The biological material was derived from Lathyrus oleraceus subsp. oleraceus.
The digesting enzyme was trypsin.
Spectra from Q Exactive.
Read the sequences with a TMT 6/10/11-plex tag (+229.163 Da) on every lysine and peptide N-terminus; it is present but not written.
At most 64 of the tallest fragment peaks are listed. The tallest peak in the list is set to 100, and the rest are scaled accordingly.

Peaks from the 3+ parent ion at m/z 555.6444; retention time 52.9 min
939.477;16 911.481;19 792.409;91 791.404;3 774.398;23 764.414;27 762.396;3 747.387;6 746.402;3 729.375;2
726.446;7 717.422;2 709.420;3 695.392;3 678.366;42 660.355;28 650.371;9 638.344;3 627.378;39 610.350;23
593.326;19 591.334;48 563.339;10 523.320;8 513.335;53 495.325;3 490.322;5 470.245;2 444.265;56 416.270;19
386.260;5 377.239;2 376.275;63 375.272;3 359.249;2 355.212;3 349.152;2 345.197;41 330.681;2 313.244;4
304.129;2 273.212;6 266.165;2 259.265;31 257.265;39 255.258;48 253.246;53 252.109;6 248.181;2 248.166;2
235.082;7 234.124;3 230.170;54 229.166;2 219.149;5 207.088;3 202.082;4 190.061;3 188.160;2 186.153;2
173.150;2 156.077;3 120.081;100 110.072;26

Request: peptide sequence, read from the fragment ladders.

The 3+ precursor at m/z 555.6444 corresponds to a neutral mass of 1663.911 Da.

In the y series, reading runs from the C-terminus and begins at water plus a proton (19.018):
y1 376.275: +357.257 = K(+229.16)
y2 513.335: +137.060 = H
y3 627.378: +114.043 = N
y4 726.446: +99.068 = V
Step from the final y ion to the whole peptide (MH+): 938.47 = a gap of unknown composition

b ladder from the N-terminus, baseline proton = 1.007:
b1 345.197: +344.190 = D with the terminal +229.16
b2 444.265: +99.068 = V
b3 591.334: +147.069 = F
b4 678.366: +87.032 = S
b5 792.409: +114.043 = N
b6 939.477: +147.068 = F

The peptide comes out as DVFSNFVNHK, calculated mass 1663.909 Da.

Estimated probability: 0.99
Assigned peaks: 120.081 is imm. F, 792.409 is b5, 376.275 is y1, 444.265 is b2, 230.170 is whole tag, 513.335 is y2, 591.334 is b3, 678.366 is b4, 345.197 is b1, 627.378 is y3, 660.355 is b4-18, 764.414 is a5, 110.072 is imm. H, 774.398 is b5-18, 610.350 is y3-17, 911.481 is a6, 416.270 is a2, 939.477 is b6, 563.339 is a3, 650.371 is a4, 726.446 is y4, 252.109 is NH internal, 202.082 is SN internal, 355.212 is y4-17^2, 709.420 is y4-17, 495.325 is y2-18, 359.249 is y1-17, 349.152 is FSN internal